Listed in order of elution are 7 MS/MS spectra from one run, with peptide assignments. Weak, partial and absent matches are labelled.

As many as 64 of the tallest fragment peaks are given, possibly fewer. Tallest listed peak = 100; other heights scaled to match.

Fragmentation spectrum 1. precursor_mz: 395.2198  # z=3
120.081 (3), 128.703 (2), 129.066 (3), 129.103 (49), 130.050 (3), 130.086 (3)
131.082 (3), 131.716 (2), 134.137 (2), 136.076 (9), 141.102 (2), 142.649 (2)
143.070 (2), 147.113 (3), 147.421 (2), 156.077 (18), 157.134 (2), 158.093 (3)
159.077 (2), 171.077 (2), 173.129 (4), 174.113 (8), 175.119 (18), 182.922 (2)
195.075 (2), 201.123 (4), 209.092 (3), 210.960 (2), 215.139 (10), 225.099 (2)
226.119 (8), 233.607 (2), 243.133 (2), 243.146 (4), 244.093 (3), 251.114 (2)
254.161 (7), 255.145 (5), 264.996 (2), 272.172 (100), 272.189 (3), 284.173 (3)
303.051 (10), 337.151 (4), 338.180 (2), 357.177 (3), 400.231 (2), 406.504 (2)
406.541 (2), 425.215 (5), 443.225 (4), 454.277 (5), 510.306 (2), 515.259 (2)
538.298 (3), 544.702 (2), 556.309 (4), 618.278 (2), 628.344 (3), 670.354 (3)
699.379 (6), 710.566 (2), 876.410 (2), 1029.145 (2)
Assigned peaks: 175.119 = y_1 +R, 272.172 = y_2 +P, 515.259 = y_4 +QD, 628.344 = y_5 +I, 699.379 = y_6 +A, 243.133 = b_2 +IE, 357.177 = b_3 +N, 556.309 = b_5 +KA, 158.093 = y_1-NH3, 254.161 = y_2-H2O, 255.145 = y_2-NH3, 538.298 = b_5-H2O, 215.139 = a_2, 243.146 = int. NK, 244.093 = int. EN, 443.225 = int. ENKA
Candidate: IENKAIQDPR [99%]

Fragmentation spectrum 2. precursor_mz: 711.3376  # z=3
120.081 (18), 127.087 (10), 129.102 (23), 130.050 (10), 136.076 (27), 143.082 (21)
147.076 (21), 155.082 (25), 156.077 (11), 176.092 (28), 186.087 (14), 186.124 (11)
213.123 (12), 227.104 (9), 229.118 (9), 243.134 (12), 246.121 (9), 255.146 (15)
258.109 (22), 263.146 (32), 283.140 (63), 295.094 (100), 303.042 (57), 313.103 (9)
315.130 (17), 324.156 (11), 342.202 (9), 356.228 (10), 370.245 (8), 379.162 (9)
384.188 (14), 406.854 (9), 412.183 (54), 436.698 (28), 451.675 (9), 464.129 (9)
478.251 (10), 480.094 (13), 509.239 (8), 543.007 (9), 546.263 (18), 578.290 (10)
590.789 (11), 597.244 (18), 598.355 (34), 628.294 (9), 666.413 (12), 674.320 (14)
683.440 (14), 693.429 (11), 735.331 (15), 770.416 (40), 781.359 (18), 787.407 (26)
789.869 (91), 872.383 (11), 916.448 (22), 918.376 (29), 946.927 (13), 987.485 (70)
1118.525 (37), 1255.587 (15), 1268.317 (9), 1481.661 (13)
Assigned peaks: 147.076 = y_1 +Q, 546.263 = y_4 +RNE, 674.320 = y_5 +Q, 787.407 = y_6 +L, 916.448 = y_7 +E, 987.485 = y_8 +A, 1118.525 = y_9 +M, 1255.587 = y_10 +H, 628.294 = y_10++, 789.869 = y_13++ +PPE, 946.927 = y_16++ +GQE, 143.082 = b_2 +AA, 130.050 = y_1-NH3, 258.109 = y_2-H2O, 781.359 = y_13-NH3++, 283.140 = int. PGQ, 315.130 = int. GQE, 324.156 = int. EPP, 412.183 = int. PGQE, 509.239 = int. PGQEP
Candidate: AAPGQEPPEHMAELQRNEQ [99%]

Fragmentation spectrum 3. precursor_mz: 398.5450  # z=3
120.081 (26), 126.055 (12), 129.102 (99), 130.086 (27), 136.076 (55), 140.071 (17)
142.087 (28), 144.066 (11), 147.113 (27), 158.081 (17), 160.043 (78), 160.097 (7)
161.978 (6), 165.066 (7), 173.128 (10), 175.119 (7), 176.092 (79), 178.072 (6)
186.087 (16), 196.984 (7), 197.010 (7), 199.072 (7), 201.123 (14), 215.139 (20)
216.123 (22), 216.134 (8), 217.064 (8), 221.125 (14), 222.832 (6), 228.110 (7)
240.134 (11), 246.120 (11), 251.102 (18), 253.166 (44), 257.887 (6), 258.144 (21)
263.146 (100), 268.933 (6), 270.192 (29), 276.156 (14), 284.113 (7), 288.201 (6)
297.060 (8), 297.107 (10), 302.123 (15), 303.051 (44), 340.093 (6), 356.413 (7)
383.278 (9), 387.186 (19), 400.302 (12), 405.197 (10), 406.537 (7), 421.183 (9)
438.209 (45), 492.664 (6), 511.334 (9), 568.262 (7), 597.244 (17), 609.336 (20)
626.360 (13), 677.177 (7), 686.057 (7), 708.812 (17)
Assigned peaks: 147.113 = y_1 +K, 276.156 = y_2 +E, 405.197 = y_3 +E, 568.262 = y_4 +Y, 270.192 = b_2 +LR, 383.278 = b_3 +L, 511.334 = b_4 +Q, 626.360 = b_5 +D, 129.102 = y_1-H2O, 130.086 = y_1-NH3, 258.144 = y_2-H2O, 387.186 = y_3-H2O, 253.166 = b_2-NH3, 609.336 = b_5-NH3, 136.076 = immonium Y
Candidate: LRLQDYEEK [99%]

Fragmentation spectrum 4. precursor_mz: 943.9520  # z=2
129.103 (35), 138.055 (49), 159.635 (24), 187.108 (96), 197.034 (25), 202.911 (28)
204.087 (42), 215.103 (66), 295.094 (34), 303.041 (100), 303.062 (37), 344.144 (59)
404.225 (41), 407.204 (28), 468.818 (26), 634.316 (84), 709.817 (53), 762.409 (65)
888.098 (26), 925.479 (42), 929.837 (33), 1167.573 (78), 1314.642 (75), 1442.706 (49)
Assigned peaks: 404.225 = y_4, 634.316 = y_6 +TE, 762.409 = y_7 +K, 925.479 = y_8 +Y, 1167.573 = y_10 +NQ, 1314.642 = y_11 +F, 1442.706 = y_12 +Q, 215.103 = b_2 +DV, 344.144 = b_3 +E, 187.108 = a_2
Candidate: DVETQFNQYKTEAASR [99%]

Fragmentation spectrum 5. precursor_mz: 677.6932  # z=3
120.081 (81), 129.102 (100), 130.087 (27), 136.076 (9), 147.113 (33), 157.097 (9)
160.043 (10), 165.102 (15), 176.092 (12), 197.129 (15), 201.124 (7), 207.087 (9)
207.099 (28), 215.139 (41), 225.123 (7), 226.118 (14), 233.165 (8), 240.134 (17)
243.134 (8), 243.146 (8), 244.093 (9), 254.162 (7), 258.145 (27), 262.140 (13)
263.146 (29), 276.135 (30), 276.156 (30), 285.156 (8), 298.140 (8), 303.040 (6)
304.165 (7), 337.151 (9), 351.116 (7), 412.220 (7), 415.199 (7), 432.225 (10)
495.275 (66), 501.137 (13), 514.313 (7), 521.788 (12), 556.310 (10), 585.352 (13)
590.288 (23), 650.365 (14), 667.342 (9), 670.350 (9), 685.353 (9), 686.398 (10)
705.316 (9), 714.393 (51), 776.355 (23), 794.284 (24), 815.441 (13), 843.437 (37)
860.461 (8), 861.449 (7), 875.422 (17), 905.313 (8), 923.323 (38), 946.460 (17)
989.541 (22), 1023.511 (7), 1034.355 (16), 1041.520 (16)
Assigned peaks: 147.113 = y_1 +K, 276.156 = y_2 +E, 989.541 = y_8, 495.275 = y_8++, 243.134 = b_2 +EI, 685.353 = b_6, 1041.520 = b_9 +IQD, 129.102 = y_1-H2O, 130.087 = y_1-NH3, 258.145 = y_2-H2O, 225.123 = b_2-H2O, 667.342 = b_6-H2O, 1023.511 = b_9-H2O, 215.139 = a_2, 514.313 = int. PRLF, 585.352 = int. PRLFA, 714.393 = int. PRLFAE, 120.081 = immonium F
Candidate: EIENKAIQDPRLFAEEK selected as M+1 [90%]

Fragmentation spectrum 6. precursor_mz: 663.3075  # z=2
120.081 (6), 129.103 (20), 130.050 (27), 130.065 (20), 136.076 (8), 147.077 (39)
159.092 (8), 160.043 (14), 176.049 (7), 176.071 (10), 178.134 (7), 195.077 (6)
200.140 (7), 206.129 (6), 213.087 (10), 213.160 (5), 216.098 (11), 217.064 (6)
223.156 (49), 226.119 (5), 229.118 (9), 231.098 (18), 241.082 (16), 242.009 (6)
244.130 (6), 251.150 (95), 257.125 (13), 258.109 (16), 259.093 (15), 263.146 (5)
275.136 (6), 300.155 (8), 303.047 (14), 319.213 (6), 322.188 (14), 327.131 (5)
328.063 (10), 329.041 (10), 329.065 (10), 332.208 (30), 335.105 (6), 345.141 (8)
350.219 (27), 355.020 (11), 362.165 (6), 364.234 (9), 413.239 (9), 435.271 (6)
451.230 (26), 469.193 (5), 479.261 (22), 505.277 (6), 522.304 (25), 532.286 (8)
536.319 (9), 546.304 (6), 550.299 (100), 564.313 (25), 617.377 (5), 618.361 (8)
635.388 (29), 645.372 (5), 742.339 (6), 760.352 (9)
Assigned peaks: 147.077 = y_1 +Q, 275.136 = y_2 +Q, 362.165 = y_3 +S, 259.093 = b_2 +EE, 130.050 = y_1-NH3, 257.125 = y_2-H2O, 258.109 = y_2-NH3, 345.141 = y_3-NH3, 241.082 = b_2-H2O, 469.193 = b_4-H2O, 760.352 = b_6-H2O, 231.098 = a_2, 136.076 = immonium Y, 159.092 = immonium W
Candidate: EELDKYWSQQ [70%]

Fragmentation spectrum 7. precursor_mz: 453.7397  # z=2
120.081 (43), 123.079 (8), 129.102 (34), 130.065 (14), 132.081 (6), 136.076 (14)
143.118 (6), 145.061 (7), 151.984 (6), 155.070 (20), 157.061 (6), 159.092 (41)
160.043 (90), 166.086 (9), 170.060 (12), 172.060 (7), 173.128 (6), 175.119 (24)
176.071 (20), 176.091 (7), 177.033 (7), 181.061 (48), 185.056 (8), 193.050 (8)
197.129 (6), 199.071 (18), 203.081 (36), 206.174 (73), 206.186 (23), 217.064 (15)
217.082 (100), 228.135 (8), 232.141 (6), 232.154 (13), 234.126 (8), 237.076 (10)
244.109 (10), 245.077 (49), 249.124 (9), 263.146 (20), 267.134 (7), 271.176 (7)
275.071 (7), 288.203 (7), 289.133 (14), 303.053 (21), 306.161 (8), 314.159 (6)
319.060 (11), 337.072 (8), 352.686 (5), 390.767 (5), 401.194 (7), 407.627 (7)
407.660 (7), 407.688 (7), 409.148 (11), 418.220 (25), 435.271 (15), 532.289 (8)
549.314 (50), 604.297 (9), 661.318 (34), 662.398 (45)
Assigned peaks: 175.119 = y_1 +R, 288.203 = y_2 +L, 435.271 = y_3 +F, 549.314 = y_4 +N, 662.398 = y_5 +I, 245.077 = b_2 +DE, 271.176 = y_2-NH3, 532.289 = y_4-NH3, 217.082 = a_2, 120.081 = immonium F
Candidate: DEINFLR [99%]

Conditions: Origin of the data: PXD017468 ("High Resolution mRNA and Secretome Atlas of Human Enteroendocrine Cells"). The analysed material came from Homo sapiens. Human gut organoids were induced to form enteroendocrine cells by transient NEUROG3 expression to map the hormones and peptides these cells secrete. Conditioned media from forskolin-stimulated organoids were split by a 10 kDa filter, and the endogenous peptide filtrate was analysed by LC-MS. Ileal enteroendocrine organoid secretomes are compared with control organoids in triplicate. Protease used: trypsin. Fragmentation was carried out by HCD, with Q Exactive HF as the instrument.